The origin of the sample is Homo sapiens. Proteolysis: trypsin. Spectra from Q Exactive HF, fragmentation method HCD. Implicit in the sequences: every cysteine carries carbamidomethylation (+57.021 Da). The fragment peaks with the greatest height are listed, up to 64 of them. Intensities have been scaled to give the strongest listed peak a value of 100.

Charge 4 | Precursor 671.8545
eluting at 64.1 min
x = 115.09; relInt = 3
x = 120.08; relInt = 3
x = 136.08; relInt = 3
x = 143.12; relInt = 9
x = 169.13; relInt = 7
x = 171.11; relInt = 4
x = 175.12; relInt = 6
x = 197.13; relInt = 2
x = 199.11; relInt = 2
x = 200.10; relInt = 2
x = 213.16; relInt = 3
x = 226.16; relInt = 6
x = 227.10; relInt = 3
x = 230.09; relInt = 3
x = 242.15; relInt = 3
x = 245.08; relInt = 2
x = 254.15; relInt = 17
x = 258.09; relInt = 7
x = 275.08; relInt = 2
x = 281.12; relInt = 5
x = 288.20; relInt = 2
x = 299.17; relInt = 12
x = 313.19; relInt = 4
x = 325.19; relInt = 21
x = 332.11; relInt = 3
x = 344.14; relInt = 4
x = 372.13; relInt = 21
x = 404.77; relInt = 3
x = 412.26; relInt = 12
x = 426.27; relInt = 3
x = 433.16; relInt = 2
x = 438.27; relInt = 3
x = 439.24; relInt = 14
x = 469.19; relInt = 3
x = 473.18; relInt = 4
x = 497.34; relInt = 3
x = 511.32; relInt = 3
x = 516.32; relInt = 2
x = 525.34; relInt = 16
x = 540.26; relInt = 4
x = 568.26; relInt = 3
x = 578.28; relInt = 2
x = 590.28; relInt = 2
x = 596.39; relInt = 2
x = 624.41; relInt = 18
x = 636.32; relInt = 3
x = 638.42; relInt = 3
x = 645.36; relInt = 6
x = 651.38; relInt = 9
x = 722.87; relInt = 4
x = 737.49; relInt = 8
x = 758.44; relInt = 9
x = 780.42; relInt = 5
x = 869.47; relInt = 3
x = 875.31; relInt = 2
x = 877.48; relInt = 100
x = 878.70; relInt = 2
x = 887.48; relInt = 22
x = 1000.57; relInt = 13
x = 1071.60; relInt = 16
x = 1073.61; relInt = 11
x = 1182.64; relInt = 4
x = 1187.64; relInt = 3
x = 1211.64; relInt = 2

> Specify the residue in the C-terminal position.
Residue: arginine (R).

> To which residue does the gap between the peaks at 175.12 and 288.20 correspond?
Spacing 113.08 -> leucine or isoleucine (L/I), residue mass 113.08.

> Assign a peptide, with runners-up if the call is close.
VAQLIVIASDETPCNPVPESYLIR
Certainty: very high

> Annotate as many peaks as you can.
- 136.08: Imm-Y
- 143.12: a2+
- 169.13: int. PV-CO
- 171.11: b2+
- 175.12: y1+
- 197.13: int. PV
- 199.11: int. TP
- 200.10: int. AQ
- 213.16: int. IV
- 227.10: int. PE
- 230.09: int. PC-CO
- 242.15: int. QL
- 245.08: int. DE
- 258.09: int. PC
- 275.08: int. CN
- 288.20: y2+
- 299.17: b3+
- 313.19: int. AQL
- 332.11: int. SDE
- 372.13: int. PCN
- 412.26: b4+
- 426.27: int. AQLI
- 433.16: int. SDET
- 439.24: y7++
- 469.19: int. PCNP
- 473.18: int. TPCN
- 497.34: a5+
- 525.34: b5+
- 568.26: int. PCNPV
- 590.28: int. PESYL
- 624.41: b6+
- 651.38: y5+
- 722.87: y12++
- 737.49: b7+
- 780.42: y6+
- 877.48: y7+
- 1073.61: y9+
- 1187.64: y10+